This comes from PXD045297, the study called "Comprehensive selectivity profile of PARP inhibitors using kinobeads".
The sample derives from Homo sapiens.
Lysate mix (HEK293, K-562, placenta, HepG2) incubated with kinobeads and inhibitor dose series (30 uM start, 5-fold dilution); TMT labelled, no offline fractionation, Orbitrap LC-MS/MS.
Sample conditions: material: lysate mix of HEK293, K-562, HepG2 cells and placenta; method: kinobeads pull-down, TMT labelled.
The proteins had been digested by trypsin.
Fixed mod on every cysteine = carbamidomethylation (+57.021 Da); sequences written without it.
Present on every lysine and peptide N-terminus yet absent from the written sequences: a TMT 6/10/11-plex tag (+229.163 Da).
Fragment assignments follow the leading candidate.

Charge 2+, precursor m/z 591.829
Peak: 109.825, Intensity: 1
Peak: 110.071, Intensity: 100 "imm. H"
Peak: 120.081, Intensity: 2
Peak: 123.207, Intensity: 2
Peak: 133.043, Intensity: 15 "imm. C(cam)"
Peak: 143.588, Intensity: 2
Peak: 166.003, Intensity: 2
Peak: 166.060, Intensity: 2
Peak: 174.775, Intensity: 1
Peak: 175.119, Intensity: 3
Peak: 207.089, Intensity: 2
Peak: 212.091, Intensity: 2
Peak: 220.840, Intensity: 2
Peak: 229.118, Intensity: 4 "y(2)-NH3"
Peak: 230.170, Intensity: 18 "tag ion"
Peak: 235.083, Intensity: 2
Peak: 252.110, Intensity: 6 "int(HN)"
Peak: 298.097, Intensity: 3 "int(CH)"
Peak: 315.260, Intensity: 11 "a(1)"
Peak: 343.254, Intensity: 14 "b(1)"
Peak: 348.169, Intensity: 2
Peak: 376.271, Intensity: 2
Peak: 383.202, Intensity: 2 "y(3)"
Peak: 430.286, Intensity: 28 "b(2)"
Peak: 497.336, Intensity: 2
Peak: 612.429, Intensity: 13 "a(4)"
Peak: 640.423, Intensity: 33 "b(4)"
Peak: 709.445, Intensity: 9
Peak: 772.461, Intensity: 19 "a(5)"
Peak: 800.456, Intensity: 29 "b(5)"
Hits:
* ISPLCHNL [0.90]
Calculated mass: 1181.6430 Da; Backbone bonds with an ion: 4 of 7; Taxon: Homo sapiens; Peptide ends: one end was not made by the enzyme; Order not fixed by the main ion series: P3-L4, H6-L8